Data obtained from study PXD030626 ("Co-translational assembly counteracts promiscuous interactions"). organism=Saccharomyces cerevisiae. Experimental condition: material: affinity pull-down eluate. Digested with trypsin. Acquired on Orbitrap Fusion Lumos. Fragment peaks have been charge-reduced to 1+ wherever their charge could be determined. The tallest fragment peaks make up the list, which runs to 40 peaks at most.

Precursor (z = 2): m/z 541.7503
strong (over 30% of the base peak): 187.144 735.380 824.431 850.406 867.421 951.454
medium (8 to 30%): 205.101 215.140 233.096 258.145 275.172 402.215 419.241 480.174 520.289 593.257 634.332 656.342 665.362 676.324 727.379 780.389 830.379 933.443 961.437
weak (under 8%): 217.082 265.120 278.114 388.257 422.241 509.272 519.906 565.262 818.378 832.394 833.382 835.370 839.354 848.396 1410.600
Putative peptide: MTDTNTPFR (firm, 99%)
Modified residues: none
Formula: C45H71N13O16S
Theoretical neutral mass: 1081.4862 Da
Matched intensity: 42%
Backbone bonds with an ion: 6 of 8
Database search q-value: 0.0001
Observed mass: 1081.486 Da
Fragment assignments: 419.241 (y_3) | 520.289 (y_4) | 634.332 (y_5) | 735.380 (y_6) | 850.406 (y_7) | 951.454 (y_8) | 233.096 (b_2) | 402.215 (y_3-17) | 832.394 (y_7-18) | 833.382 (y_7-17) | 933.443 (y_8-18) | 205.101 (a_2) | 217.082 (internal TD)